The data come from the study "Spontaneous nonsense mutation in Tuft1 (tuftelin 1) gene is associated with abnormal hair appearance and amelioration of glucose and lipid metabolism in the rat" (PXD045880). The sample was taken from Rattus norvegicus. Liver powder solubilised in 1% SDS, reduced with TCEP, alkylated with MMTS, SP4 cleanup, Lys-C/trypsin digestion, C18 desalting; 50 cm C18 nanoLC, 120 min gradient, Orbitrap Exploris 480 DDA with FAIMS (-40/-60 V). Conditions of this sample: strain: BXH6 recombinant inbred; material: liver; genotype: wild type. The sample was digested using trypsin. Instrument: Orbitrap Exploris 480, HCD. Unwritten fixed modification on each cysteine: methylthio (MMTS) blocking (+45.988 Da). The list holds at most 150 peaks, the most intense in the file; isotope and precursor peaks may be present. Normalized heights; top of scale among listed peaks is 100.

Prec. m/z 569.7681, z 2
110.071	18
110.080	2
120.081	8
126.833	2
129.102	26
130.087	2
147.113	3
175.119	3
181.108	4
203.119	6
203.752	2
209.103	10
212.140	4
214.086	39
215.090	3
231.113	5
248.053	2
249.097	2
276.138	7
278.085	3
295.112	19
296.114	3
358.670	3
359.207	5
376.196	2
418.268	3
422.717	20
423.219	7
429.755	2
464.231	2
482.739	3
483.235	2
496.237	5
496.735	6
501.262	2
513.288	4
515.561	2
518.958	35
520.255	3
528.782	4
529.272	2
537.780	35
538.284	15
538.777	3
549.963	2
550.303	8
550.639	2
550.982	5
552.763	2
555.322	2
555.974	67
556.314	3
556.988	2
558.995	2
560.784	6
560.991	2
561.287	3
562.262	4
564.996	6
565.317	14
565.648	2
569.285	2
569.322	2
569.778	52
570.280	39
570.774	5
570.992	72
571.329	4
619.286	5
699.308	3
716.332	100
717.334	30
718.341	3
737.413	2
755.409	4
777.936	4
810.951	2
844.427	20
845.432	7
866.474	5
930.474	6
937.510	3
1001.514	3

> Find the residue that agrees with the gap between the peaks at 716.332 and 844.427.
The separation is 128.095, consistent with lysine (K) at residue mass 128.095.

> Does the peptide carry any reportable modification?
The answer is yes: oxidation on M2.

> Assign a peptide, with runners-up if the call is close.
* FM[Oxidation]KPGGENSR	almost certain

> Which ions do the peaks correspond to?
- F immonium, 120.081
- y1, 175.119
- b2-CH4SO, 231.113
- b2, 295.112
- b2 isotope, 296.114
- y7 2+, 358.670
- b3-CH4SO, 359.207
- y3, 376.196
- y8 2+, 422.717
- y8 2+ isotope, 423.219
- y9 2+, 496.237
- y9 2+ isotope, 496.735
- b4, 520.255
- y5, 562.262
- y6, 619.286
- y7-NH3, 699.308
- y7, 716.332
- y7 isotope, 717.334
- y7 2nd isotope, 718.341
- y8, 844.427
- y8 isotope, 845.432
Probable second peptide in the scan: HAEM[Oxidation]VHTGLK/2 at m/z 569.79, with y1 147.113, b2 209.103, y4 418.268, y5 555.322, y8 930.474, y9 1001.514